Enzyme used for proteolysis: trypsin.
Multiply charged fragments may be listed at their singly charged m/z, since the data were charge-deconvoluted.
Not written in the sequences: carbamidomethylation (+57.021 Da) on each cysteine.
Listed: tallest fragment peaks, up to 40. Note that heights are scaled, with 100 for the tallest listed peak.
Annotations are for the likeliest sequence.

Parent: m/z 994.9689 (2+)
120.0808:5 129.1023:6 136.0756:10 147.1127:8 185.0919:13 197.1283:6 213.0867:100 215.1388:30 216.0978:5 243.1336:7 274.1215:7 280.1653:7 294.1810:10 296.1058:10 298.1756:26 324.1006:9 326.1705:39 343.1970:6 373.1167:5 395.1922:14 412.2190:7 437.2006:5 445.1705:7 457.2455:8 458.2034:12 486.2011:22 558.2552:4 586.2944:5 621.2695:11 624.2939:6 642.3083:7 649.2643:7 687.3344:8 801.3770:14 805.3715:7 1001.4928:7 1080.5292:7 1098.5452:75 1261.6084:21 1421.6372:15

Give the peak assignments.
m/z 147.1127: y1 +K
m/z 294.1810: y2 +F
m/z 457.2455: y3 +Y
m/z 687.3344: y5 +TE
m/z 801.3770: y6 +N
m/z 1001.4928: y8 +SI
m/z 1098.5452: y9 +P
m/z 1261.6084: y10 +Y
m/z 1421.6372: y11 +C
m/z 243.1336: b2 +EI
m/z 129.1023: y1-H2O
m/z 1080.5292: y9-H2O
m/z 437.2006: b4-H2O
m/z 215.1388: a2
m/z 185.0919: int(PS)
m/z 213.0867: int(PD)
m/z 216.0978: int(NT)
m/z 274.1215: int(IC)
m/z 280.1653: int(PSI-H2O)
m/z 296.1058: int(CY-CO)
m/z 298.1756: int(PSI)
m/z 324.1006: int(CY)
m/z 326.1705: int(IPD)
m/z 412.2190: int(PSIN)
m/z 486.2011: int(PDIC)
m/z 642.3083: int(PSINTE)
m/z 649.2643: int(PDICY)
m/z 120.0808: immonium F
m/z 136.0756: immonium Y

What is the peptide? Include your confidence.
EIPDICYPSINTEYFK [99%]

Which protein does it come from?
Alpha-1,3/1,6-mannosyltransferase ALG2 (LOC118278149, A0A2H1X0I7, Spodoptera frugiperda), residues 182 to 197.

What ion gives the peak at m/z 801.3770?
It is y6 at m/z 801.3770: the last 6 residues (NTEYFK), charge 1+.